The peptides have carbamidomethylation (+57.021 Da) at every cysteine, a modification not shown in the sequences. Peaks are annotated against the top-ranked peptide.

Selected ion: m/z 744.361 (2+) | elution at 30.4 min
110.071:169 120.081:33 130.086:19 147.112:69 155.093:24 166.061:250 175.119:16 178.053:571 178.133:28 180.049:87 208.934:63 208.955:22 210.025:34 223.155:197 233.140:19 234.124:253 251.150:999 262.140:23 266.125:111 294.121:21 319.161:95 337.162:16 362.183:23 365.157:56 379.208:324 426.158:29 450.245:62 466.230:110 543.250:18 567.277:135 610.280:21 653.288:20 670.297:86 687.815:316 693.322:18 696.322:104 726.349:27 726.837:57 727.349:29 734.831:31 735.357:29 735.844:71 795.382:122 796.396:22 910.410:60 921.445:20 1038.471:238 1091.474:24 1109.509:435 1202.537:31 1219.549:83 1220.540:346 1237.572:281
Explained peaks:
147.112: y_1 +K
262.140: y_2 +D
319.161: y_3 +G
466.230: y_4 +F
567.277: y_5 +T
696.322: y_6 +E
795.382: y_7 +V
910.410: y_8 +D
1038.471: y_10 +GA
1109.509: y_11 +A
1237.572: y_12 +Q
687.815: y_13²⁺ +H
251.150: b_2 +LH
379.208: b_3 +Q
450.245: b_4 +A
693.322: b_7 +GAD
921.445: b_9 +VE
130.086: y_1-NH3
1219.549: y_12-H2O
1220.540: y_12-NH3
610.280: y_12-H2O²⁺
233.140: b_2-H2O
362.183: b_3-NH3
223.155: a_2
735.357: prec-H2O²⁺
735.844: prec-NH3²⁺
266.125: HQ internal
337.162: HQA internal
110.071: imm H
120.081: imm F
Proposed peptides: {"LHQAGADVETFGDK": "99%"}
Mods: none
Chemical formula: C64H98N18O23
Theoretical neutral mass: 1486.7052 Da
Intensity explained: 72%
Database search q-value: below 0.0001
Species: Amycolatopsis mediterranei
Order not shown by the fragments: G5-A6

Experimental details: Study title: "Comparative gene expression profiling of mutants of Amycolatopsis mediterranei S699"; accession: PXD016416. The sample analysed here came from Amycolatopsis mediterranei S699. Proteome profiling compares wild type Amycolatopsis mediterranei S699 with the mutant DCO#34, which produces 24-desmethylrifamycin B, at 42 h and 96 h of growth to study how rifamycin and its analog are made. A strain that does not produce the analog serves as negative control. Conditions of this sample: material: cells. Digestion was done with trypsin. Mass spectrometer used: Q Exactive.